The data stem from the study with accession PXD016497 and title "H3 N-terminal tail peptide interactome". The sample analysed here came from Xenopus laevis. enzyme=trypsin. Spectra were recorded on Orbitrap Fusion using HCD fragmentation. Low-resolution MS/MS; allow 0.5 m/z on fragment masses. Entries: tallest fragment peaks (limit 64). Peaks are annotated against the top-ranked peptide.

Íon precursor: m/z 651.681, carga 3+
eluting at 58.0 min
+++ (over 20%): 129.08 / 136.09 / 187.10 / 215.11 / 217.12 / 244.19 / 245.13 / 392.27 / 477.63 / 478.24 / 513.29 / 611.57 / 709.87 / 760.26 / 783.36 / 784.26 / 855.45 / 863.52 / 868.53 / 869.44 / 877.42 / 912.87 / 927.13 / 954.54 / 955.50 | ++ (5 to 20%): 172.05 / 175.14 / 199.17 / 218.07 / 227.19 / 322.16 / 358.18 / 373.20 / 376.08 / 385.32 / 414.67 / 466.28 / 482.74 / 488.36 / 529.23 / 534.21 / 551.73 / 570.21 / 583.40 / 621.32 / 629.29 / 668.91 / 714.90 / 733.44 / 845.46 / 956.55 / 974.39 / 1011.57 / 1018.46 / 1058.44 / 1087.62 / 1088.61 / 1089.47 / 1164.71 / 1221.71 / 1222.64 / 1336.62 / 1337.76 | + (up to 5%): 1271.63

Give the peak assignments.
m/z 175.14: y1 +R
m/z 385.32: y3 +PL
m/z 513.29: y4 +K
m/z 954.54: y9
m/z 477.63: y9^2
m/z 534.21: y10^2 +L
m/z 1164.71: y11 +P
m/z 1221.71: y12 +G
m/z 611.57: y12^2
m/z 1336.62: y13 +D
m/z 668.91: y13^2
m/z 855.45: y16^2 +MIQ
m/z 245.13: b2 +MI
m/z 376.08: b3 +M
m/z 227.19: b2-H2O
m/z 358.18: b3-H2O
m/z 868.53: b8-H2O
m/z 217.12: a2
m/z 869.44: b8-H2O iso1
m/z 955.50: y9 iso1

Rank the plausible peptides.
MIMIQDGPLPTGADKPLR, probability 99%

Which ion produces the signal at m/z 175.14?
Peak at m/z 175.14, assigned y1: the last residue (R), charge 1+.

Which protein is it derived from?
Far upstream element binding protein 3 S homeolog (fubp3.S, Q6PAA0), residues 197 to 214; the same sequence is also encoded elsewhere (other genes: 2).

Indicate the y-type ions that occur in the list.
y1, y3, y4, y9, y10, y11, y12, y13 and y16.

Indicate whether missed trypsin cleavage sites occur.
Count: 0.